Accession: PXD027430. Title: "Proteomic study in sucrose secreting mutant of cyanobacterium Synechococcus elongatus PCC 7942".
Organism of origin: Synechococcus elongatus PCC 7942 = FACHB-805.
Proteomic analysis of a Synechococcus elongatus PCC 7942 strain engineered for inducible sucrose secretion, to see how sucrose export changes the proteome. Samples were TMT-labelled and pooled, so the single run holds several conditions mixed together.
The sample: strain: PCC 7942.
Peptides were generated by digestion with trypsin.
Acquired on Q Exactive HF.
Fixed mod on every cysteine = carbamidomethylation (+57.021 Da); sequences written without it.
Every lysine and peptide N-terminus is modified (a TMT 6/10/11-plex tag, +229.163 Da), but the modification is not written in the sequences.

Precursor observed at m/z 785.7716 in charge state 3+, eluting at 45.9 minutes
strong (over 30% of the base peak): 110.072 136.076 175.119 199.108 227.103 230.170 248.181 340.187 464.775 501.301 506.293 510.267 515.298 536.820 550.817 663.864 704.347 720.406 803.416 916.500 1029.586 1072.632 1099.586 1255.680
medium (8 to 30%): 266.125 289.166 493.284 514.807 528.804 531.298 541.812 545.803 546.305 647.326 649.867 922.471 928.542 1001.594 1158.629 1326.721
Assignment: IREVSNTAPELLVGHAYTR
Confidence: 99%
Elemental formula: C101[13C]4H172N29[15N]O31; Calculated mass: 2354.2909 Da; Precursor error: +0.9 ppm; Share of listed intensity explained: 73%; Bonds covered: 11 of 18; Species: Synechococcus elongatus; Neutral mass: 2354.293 Da; Order not shown by the fragments: I1-N6, A16-T18
Fragment ions:
y6: 704.347
y11: 1255.680
b10++: 663.864
y7: 803.416
internal-PE: 227.103
b7++: 515.298
Imm-H: 110.072
y1: 175.119
b8++: 550.817
tag ion: 230.170
y8: 916.500
b7: 1029.586
internal-PEL: 340.187
b7-H2O++: 506.293
b6++: 464.775
b11++: 720.406
Imm-Y: 136.076
internal-PE-CO: 199.108
y4: 510.267
b10: 1326.721
a7: 1001.594
y5: 647.326
internal-GHA: 266.125
y10: 1158.629
b8-H2O++: 541.812
b6: 928.542